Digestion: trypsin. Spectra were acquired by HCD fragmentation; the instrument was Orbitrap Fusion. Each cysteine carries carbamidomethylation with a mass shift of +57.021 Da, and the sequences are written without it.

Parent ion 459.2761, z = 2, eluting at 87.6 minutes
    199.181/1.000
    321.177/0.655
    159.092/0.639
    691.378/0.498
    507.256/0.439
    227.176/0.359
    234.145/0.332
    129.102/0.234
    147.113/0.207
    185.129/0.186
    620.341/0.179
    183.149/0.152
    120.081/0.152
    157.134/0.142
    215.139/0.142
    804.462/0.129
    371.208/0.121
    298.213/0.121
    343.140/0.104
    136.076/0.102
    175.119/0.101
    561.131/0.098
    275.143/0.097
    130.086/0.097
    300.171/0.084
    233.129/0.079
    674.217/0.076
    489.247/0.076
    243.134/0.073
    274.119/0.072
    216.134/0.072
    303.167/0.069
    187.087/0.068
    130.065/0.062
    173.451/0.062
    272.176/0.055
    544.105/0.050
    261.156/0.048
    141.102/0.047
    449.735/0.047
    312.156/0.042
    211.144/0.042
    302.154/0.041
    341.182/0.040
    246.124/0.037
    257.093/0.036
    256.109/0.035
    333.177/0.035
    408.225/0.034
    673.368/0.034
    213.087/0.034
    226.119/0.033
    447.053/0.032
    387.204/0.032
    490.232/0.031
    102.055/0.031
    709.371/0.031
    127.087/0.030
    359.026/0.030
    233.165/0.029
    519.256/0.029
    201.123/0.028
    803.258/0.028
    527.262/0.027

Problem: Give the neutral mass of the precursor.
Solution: Neutral mass = 2 × (m/z − 1.00728) = 916.538 Da.

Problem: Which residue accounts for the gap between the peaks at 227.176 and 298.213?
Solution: For a gap of 71.037, the match is alanine (A), with residue mass 71.037.

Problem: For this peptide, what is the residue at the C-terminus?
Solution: It is lysine (K).

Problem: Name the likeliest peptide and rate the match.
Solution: LLALWSSK
Confidence: 99%

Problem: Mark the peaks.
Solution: {"y1": 147.113, "y2": 234.145, "y3": 321.177, "y4": 507.256, "y5": 620.341, "y6": 691.378, "y7": 804.462, "b2": 227.176, "b3": 298.213, "y1-H2O": 129.102, "y1-NH3": 130.086, "y2-H2O": 216.134, "y3-H2O": 303.167, "y4-H2O": 489.247, "y4-NH3": 490.232, "y6-H2O": 673.368, "a2": 199.181, "internal LA-CO": 157.134, "internal LA": 185.129, "internal WS-CO": 246.124, "internal WS-H2O": 256.109, "internal LW-CO": 272.176, "internal WS": 274.119, "internal LW": 300.171, "internal ALW": 371.208, "internal LWS": 387.204, "imm W": 159.092}

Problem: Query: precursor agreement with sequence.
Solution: A theoretical m/z of 459.2764 puts the error at -0.6 ppm.

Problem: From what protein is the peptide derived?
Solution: TIGR02687 family protein (HMPREF0397_1327, D5RDP2), residues 432 to 439.